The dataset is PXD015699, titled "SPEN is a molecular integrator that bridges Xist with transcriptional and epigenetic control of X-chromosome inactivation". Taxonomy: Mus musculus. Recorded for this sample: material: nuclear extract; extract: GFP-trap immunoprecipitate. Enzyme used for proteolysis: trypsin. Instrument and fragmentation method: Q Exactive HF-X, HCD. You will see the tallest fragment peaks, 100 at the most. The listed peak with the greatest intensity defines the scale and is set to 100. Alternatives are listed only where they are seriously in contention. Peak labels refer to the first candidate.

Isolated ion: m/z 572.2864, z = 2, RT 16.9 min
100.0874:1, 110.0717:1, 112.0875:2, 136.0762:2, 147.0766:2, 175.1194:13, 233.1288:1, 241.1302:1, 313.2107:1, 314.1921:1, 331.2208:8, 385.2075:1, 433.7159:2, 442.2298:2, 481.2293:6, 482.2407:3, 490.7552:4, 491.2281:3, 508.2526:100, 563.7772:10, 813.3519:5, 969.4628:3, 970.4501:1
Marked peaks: 175.12 (y1 +R), 331.22 (y2 +R), 385.21 (y6++), 442.23 (y7++ +N), 490.76 (y8++ +P), 813.35 (b7), 969.46 (b8 +R), 313.21 (y2-H2O), 314.19 (y2-NH3), 433.72 (y7-NH3++), 482.24 (y8-NH3++), 233.13 (a2), 563.78 (p-NH3++), 110.07 (immonium H), 112.09 (immonium R-NH3), 136.08 (immonium Y)
First choice: YPNHSVDRR
Posterior probability: 99%
PTMs: none; Molecular formula: C48H74N18O15; Mass error: +0.1 ppm; Intensity explained: 34%; Cleavages seen: 5 of 8; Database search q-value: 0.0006; Taxon: Mus musculus; Observed mass: 1142.558 Da; Residues whose order the peaks leave open: H4-D7